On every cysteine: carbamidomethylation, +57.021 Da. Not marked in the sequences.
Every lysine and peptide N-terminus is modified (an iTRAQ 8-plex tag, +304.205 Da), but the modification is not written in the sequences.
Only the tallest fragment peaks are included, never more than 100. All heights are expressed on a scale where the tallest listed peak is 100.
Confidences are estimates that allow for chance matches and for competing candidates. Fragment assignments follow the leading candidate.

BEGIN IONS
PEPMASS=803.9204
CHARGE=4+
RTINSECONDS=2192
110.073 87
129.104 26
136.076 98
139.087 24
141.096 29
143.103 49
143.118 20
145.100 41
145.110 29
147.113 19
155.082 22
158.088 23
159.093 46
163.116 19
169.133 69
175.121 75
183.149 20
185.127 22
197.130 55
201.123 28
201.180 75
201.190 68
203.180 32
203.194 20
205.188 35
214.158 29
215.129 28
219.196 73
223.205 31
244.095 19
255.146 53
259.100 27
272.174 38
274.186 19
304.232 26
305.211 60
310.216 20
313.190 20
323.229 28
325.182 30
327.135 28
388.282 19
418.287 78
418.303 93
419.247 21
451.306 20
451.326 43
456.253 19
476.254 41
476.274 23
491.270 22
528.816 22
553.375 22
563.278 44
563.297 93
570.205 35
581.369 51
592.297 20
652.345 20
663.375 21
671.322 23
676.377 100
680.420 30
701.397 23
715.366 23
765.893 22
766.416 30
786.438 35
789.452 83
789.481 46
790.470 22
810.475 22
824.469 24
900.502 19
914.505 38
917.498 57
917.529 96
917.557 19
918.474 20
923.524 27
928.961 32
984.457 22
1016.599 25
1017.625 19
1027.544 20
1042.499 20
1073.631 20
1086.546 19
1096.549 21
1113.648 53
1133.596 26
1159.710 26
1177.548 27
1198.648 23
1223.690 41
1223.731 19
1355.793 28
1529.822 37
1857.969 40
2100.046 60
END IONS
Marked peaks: 175.121 [y1 +R], 272.174 [y2 +P], 419.247 [y3 +F], 476.254 [y4 +G], 563.297 [y5 +S], 676.377 [y6 +L], 789.452 [y7 +L], 917.529 [y8 +Q], 1016.599 [y9 +V], 1113.648 [y10 +P], 418.303 [b1 +L], 581.369 [b2 +Y], 680.420 [b3 +V], 701.397 [b9(2+)], 928.961 [b14(2+)], 2100.046 [b16 +QD], 255.146 [y2-17], 900.502 [y8-17], 553.375 [a2], 327.135 [internal PGGD], 110.073 [immonium H], 136.076 [immonium Y]
Interpretation: LYVELHRGEEPGGDQDPVQLLSGFPR, 0.99
Precursor mass error: -1.4 ppm | Intensity explained: 34% | Bonds covered: 15 of 25 | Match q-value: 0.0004 | Protein: UBX domain protein 1 (UBXN1, A0ABI8ARQ3) | Precursor neutral mass: 3211.652 Da | Residues the ladder does not order: E4-E9, E10-D14, Q15-D16

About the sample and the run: Taxonomy: Felis catus. Recorded for this sample: time: 7 days post-infection. Peptides were generated by digestion with trypsin. Instrument of acquisition: TripleTOF 5600.